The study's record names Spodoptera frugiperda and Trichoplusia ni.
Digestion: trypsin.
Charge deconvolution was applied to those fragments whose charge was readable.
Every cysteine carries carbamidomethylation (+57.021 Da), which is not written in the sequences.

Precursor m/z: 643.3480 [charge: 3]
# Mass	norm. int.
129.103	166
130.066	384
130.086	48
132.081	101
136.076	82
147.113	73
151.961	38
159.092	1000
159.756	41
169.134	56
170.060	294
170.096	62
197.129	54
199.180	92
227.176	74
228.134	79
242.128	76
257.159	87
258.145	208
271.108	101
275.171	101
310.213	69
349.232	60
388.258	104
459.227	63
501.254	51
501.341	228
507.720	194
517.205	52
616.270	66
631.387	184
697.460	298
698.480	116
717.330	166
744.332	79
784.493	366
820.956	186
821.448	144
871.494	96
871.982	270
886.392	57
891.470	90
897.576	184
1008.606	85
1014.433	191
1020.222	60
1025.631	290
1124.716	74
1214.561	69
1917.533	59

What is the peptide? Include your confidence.
WTDYTHVQISPVLLQK (confidence 0.99)

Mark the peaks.
129.103 y(1)-H2O | 130.086 y(1)-NH3 | 136.076 Imm-Y | 147.113 y(1) | 159.092 Imm-W | 169.134 int(PV-CO) | 197.129 int(PV) | 199.180 int(LL-CO) | 227.176 int(LL) | 228.134 int(VQ) | 257.159 y(2)-H2O | 258.145 y(2)-NH3 | 275.171 y(2) | 310.213 int(PVL) | 349.232 y(6)++ | 388.258 y(3) | 501.341 y(4) | 507.720 b(8)-NH3++ | 517.205 int(DYTH) | 631.387 y(11)++ | 697.460 y(6) | 784.493 y(7) | 820.956 y(14)++ | 871.494 y(15)++ | 891.470 b(15)++ | 897.576 y(8) | 1008.606 y(9)-NH3 | 1014.433 b(8)-NH3 | 1025.631 y(9) | 1124.716 y(10) | 1214.561 b(10)-NH3